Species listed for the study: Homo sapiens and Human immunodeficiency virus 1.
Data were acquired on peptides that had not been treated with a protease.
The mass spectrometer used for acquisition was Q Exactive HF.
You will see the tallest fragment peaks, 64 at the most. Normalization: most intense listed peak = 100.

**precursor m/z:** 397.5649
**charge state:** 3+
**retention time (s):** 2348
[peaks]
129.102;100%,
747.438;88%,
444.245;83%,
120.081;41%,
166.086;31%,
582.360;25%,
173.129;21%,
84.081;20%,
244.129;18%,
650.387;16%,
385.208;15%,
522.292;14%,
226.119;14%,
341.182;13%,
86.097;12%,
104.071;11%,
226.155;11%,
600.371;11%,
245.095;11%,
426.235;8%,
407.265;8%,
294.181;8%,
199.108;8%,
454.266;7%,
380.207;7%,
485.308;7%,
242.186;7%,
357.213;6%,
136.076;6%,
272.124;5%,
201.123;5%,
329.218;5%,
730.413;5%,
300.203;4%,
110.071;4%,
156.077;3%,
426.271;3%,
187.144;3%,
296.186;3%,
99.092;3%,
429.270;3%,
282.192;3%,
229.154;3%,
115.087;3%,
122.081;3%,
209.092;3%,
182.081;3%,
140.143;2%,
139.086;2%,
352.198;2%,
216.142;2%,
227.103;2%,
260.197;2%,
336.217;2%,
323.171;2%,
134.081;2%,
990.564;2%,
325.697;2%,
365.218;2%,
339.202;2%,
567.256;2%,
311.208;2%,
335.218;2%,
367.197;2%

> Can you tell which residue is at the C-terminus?
Phenylalanine, symbol F.

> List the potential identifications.
SIKDPKDLKF
Chance of being right: 99%
Could also be: none found

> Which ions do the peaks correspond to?
imm K-NH3 84.081, imm L/I 86.097, imm F 120.081, y1 166.086, a2 173.129, b2 201.123, internal PK 226.155, internal IK 242.186, internal KD 244.129, y2 294.181, b3-H2O 311.208, y5(2+) 325.697, b3 329.218, internal KDP 341.182, internal IKD 357.213, y6-H2O(2+) 365.218, y3 407.265, b4-H2O 426.235, b4 444.245, internal IKDP 454.266, internal KDLK 485.308, y4 522.292, internal PKDLK 582.360, y5 650.387, y6-NH3 730.413, y6 747.438, y8 990.564

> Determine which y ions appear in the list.
y1, y2, y3, y4, y5, y6 and y8.

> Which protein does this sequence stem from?
Peroxisomal multifunctional enzyme type 2 (HSD17B4, P51659, Homo sapiens), residues 354 to 363.

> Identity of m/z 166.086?
What appears at m/z 166.086 is y1, namely the last residue (F), charge 1+.